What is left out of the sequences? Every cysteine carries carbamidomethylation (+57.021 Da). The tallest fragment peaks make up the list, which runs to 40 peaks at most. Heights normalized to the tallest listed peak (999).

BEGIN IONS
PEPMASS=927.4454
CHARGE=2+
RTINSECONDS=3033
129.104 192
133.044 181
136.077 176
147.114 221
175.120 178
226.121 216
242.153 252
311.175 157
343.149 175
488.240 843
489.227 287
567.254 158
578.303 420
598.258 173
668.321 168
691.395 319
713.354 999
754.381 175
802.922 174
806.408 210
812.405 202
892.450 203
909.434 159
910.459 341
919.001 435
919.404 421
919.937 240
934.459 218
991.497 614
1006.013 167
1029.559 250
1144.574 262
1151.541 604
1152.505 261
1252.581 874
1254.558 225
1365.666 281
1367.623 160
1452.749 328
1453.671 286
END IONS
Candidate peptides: {"GAICSLTCGGADIGTAMAK": 0.98}
Mass error: +15.2 ppm
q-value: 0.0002
Source protein: Alpha-aminoadipic semialdehyde dehydrogenase (ALDH7A1, P49419)
Neutral mass: 1852.876 Da
Specificity: one end was not made by the enzyme
Stretches of unproven order: G1-I3, C4-S5, G9-A11, G14-A18
Fragment assignments:
* 129.104 = y1-H2O
* 133.044 = Imm-C(cam)
* 147.114 = y1
* 242.153 = b3
* 578.303 = y6
* 691.395 = y7
* 806.408 = y8
* 991.497 = y11
* 1151.541 = y12
* 1252.581 = y13
* 1365.666 = y14

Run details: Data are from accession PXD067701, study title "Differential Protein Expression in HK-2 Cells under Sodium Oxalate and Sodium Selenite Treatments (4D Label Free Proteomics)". Organism(s): Homo sapiens. The sample: strain: HK-2; material: cells; treatment: sodium oxalate. Protein digestion was performed with trypsin. Fragmentation by HCD; spectra measured on Q Exactive.